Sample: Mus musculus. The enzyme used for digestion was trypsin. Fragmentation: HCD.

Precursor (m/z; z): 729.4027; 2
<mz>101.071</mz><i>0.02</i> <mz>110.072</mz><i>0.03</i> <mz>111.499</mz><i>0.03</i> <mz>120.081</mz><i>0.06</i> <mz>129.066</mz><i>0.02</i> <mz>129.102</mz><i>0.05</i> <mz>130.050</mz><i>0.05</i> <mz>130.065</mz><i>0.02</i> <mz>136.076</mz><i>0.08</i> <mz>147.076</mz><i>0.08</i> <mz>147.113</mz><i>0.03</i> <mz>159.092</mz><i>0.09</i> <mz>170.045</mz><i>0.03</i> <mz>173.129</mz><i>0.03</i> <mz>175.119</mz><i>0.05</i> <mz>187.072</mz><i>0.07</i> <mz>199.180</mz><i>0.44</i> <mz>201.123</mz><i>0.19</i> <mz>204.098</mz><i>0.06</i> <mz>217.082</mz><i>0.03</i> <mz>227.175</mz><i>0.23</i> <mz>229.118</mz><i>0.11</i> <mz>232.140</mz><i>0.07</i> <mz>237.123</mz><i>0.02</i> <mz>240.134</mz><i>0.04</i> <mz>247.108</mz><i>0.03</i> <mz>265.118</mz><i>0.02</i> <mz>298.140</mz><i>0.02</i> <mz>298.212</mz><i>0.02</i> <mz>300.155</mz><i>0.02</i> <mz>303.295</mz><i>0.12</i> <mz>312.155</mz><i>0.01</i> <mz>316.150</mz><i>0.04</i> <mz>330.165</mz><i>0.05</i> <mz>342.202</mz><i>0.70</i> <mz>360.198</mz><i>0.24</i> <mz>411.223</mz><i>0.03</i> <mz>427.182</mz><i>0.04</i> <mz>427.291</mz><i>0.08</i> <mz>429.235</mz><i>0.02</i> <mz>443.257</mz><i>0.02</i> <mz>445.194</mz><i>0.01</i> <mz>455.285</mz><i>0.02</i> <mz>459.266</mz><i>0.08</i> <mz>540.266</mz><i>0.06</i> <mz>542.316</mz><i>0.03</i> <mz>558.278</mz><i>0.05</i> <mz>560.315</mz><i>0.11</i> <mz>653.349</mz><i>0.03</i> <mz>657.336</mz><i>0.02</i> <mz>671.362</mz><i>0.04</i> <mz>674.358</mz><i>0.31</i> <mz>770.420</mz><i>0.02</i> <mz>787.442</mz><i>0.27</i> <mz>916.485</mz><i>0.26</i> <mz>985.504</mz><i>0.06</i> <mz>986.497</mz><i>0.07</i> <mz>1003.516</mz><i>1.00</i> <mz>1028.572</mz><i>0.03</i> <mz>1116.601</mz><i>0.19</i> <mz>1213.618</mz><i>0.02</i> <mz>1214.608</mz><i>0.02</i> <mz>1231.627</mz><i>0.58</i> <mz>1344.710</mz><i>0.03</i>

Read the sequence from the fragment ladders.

A neutral mass of 1456.791 Da follows from the precursor at m/z 729.4027 with charge 2+.

Beginning at water plus a proton (19.018), read the y ions from the C-terminus:
y1 175.119: +156.101 = R
y2 232.140: +57.021 = G
y? 360.198: +128.058 = a gap consistent with Q, or A + G
y? 459.266: +99.068 = V
y? 560.315: +101.049 = T
y? 674.358: +114.043 = N
y? 787.442: +113.084 = L/I
y? 916.485: +129.043 = E
y? 1003.516: +87.031 = S
y? 1116.601: +113.085 = L/I
y? 1231.627: +115.026 = D
y? 1344.710: +113.083 = L/I
Between the last y ion and the whole peptide (MH+): 113.09 = L/I

b series read N-terminus first; origin at a proton (1.007):
b2 227.175: +226.168 = a mass that would fit L/I + L/I
b3 342.202: +115.027 = D
b4 455.285: +113.083 = L/I
b5 542.316: +87.031 = S
b6 671.362: +129.046 = E

From these steps alone: LLDLSELNTV[128.058 Da]GR. L = Leu or Ile.

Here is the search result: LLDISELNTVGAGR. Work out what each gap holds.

- GA: calculated 128.059, observed 128.058
Peptide mass: 1456.789 Da (calculated).

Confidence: 0.99
Marked peaks: y10 at 1003.516, b3 at 342.202, y12 at 1231.627, a2 at 199.180, y7 at 674.358, y8 at 787.442, y9 at 916.485, y4 at 360.198, b2 at 227.175, y11 at 1116.601, internal IS at 201.123, y6 at 560.315, internal LD at 229.118, a4 at 427.291, y5 at 459.266, y2 at 232.140, y10-NH3 at 986.497, y10-H2O at 985.504, internal ISE at 330.165, y1 at 175.119, internal DIS at 316.150, b6 at 671.362, internal IS-CO at 173.129, b6-H2O at 653.349, internal SE at 217.082, y13 at 1344.710, b5 at 542.316, internal LDIS at 429.235, y12-NH3 at 1214.608, b4 at 455.285, internal GA-CO at 101.071, y7-NH3 at 657.336, internal DIS-H2O at 298.140, y8-NH3 at 770.420, internal GA at 129.066, y12-H2O at 1213.618, internal DISE at 445.194, internal ISE-H2O at 312.155